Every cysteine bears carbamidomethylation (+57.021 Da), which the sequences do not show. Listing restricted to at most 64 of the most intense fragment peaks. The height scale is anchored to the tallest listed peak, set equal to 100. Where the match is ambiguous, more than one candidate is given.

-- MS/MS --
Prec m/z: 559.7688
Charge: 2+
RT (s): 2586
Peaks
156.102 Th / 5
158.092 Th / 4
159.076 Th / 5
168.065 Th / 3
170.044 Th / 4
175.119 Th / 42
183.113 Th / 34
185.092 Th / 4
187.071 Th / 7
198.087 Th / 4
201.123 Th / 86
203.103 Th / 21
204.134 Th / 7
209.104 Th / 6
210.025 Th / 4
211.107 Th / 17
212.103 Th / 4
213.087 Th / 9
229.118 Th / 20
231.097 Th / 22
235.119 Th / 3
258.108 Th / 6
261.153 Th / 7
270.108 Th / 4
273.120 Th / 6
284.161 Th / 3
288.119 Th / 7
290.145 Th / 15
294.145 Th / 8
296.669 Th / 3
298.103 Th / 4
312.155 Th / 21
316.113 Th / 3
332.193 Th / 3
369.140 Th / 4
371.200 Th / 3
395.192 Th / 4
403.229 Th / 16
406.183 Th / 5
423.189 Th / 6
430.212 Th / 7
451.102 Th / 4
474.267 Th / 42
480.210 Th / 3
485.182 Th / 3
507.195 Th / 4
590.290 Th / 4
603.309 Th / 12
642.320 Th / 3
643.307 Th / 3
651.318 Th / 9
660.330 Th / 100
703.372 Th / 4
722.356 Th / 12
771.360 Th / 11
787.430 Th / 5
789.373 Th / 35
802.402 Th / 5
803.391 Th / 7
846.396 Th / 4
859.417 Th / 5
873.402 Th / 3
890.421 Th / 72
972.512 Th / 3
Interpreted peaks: [(175.119, "y1 +R"), (290.145, "y2 +D"), (403.229, "y3 +I"), (474.267, "y4 +A"), (603.309, "y5 +E"), (660.330, "y6 +G"), (789.373, "y7 +E"), (395.192, "y7++"), (890.421, "y8 +T"), (229.118, "b2 +EV"), (158.092, "y1-NH3"), (273.120, "y2-NH3"), (642.320, "y6-H2O"), (643.307, "y6-NH3"), (771.360, "y7-H2O"), (211.107, "b2-H2O"), (312.155, "b3-H2O"), (201.123, "a2"), (159.076, "int. EG-CO"), (187.071, "int. EG"), (203.103, "int. TE-CO"), (213.087, "int. TE-H2O"), (231.097, "int. TE"), (258.108, "int. GEA"), (270.108, "int. TEG-H2O"), (288.119, "int. TEG"), (298.103, "int. EGE-H2O"), (316.113, "int. EGE")]
Best candidate: EVTEGEAIDR (confidence 99%)
Mods: none | Molecular formula: C45H75N13O20 | Theoretical neutral mass: 1117.5251 Da | Precursor error: -1.9 ppm | Matched intensity: 75% | Protein match: CobG (SPO2864, Q5LPI4) | Taxon: Ruegeria pomeroyi

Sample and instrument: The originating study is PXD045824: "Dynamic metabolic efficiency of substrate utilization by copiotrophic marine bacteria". The study covers Alteromonas macleodii and Ruegeria pomeroyi DSS-3. The sample: strain: DSS-3; material: cells; medium: acetate. The digesting enzyme was trypsin. Acquired on Orbitrap Fusion.